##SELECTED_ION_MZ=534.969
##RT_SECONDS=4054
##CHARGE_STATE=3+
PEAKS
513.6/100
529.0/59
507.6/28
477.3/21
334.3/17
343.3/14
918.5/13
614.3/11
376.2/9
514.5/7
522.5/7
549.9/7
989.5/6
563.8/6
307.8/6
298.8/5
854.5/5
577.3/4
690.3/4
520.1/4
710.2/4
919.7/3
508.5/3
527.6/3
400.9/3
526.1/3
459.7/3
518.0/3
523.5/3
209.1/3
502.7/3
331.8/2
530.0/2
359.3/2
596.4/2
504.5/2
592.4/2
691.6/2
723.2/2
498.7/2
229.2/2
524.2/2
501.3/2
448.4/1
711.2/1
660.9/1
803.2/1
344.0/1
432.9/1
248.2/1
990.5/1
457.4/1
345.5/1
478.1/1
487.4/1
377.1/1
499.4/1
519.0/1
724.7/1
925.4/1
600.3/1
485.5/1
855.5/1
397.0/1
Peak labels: 376.2: y1, 477.3: y2, 614.3: y3, 307.8: y3^2+, 400.9: y5^2+, 513.6: y7^2+, 577.3: b3, 690.3: b4, 918.5: b6, 459.7: b6^2+, 989.5: b7, 563.8: b8^2+, 359.3: y1-NH3, 596.4: y3-H2O, 334.3: y4-H2O^2+, 343.3: y4^2+ or y7^3+, 529.0: p-H2O^3+, 377.1: y1 isotope, 478.1: y2 isotope, 919.7: b6 isotope, 990.5: b7 isotope
Putative peptide: (+229.16)-AM(+15.99)EILDAHTK(+229.16)
Confidence: confident
Competing matches: none in contention
Elemental formula: C64[13C]8H121N15[15N]2O21S | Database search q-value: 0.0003 | From protein: Histidine kinase (PAPYR_703, A0ABQ8UZ95)

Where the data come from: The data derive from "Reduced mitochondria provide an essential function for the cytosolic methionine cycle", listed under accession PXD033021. The sample was sourced from Paratrimastix pyriformis. Recorded for this sample: material: cells; tmt channels: differential centrifugation subcellular fractions (LOPIT). For digestion, trypsin was used. Mass spectrometer: Orbitrap Fusion. Fragmentation method: CID. MS2 resolution: low (0.5 m/z tolerance).